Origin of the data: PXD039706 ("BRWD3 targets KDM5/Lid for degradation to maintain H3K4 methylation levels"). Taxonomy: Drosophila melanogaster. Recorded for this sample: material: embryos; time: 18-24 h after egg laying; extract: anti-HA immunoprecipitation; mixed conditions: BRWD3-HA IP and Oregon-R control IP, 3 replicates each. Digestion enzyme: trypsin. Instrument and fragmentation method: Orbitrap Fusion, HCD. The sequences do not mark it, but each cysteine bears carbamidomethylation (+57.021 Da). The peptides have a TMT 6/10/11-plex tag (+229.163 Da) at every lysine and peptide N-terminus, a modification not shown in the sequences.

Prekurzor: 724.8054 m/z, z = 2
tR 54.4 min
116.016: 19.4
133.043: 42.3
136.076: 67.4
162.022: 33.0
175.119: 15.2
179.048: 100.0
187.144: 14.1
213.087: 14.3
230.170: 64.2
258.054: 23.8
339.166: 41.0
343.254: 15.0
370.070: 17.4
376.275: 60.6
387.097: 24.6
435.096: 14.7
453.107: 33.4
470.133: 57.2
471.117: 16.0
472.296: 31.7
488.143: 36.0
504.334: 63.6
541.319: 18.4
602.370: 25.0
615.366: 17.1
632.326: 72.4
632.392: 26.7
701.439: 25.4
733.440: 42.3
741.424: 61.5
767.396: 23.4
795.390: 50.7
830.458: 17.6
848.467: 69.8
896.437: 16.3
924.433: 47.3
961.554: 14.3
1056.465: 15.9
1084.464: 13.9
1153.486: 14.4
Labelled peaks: 179.048 [y1] | 343.254 [b1] | 472.296 [b2] | 632.326 [b3] | 795.390 [b4] | 924.433 [b5] | 1084.464 [b6] | 1153.486 [b7-H2O] | 767.396 [a4] | 896.437 [a5] | 1056.465 [a6] | 133.043 [imm. C(cam)] | 136.076 [imm. Y] | 230.170 [intact tag]
Matches:
1. LECYECSVC 0.99
PTMs: only the fixed ones | Elemental formula: C56[13C]4H94N13[15N]O21S3 | Calculated mass: 1447.5985 Da | Mass error: -1.5 ppm | Cleavages seen: 7 of 8 | Peptide ends: one end was not made by the enzyme | Residues whose order the peaks leave open: S7-V8